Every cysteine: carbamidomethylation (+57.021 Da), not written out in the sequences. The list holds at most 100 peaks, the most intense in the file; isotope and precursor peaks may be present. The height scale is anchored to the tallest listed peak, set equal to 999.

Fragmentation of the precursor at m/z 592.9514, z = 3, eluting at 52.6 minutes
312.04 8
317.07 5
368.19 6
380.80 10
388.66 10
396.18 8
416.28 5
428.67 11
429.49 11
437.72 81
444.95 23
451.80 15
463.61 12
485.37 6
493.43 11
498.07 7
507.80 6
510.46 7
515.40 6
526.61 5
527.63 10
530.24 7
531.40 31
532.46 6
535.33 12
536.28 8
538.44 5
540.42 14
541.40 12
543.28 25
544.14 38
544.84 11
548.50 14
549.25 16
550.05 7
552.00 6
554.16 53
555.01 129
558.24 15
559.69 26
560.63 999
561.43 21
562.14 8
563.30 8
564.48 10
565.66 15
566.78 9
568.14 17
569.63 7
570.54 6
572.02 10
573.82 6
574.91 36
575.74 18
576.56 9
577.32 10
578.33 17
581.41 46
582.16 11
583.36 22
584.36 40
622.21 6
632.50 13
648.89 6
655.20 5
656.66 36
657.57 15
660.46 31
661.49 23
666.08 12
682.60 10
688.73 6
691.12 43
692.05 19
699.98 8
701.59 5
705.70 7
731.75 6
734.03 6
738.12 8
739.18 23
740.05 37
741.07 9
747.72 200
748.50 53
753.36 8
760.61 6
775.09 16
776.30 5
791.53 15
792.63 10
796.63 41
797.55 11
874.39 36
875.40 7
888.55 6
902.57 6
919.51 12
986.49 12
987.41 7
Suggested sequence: GKLSYT(+79.97)QQMEDLKR
Chance of being right: 0.50
Other contenders: GKLS(+79.97)YTQQMEDLKR (prob. 0.45)
The peaks do not settle the modification site.
From protein: Myosin-6 (Myh6, Q02566); Position in protein: 1306-1319; Taxon: Mus musculus; Precursor neutral mass: 1775.832 Da
Ions assigned (first sequence):
mz,ion
444.95,b8-H3PO4++
560.63,precursor-H3PO4+++
574.91,b10-H3PO4++
660.46,y5
691.12,y11-H3PO4++
740.05,y11++
747.72,y12-H3PO4++
796.63,y12++

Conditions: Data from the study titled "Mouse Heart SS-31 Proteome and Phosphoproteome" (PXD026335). Species of origin: Mus musculus. Sample details: material: heart; extract: phosphopeptide enrichment (Fe-IMAC); method: LTQ Orbitrap Velos, CID ion trap MS/MS. The digesting enzyme was trypsin. Peptide fragmentation: CID. The fragment scans are low resolution (about ±0.5 m/z).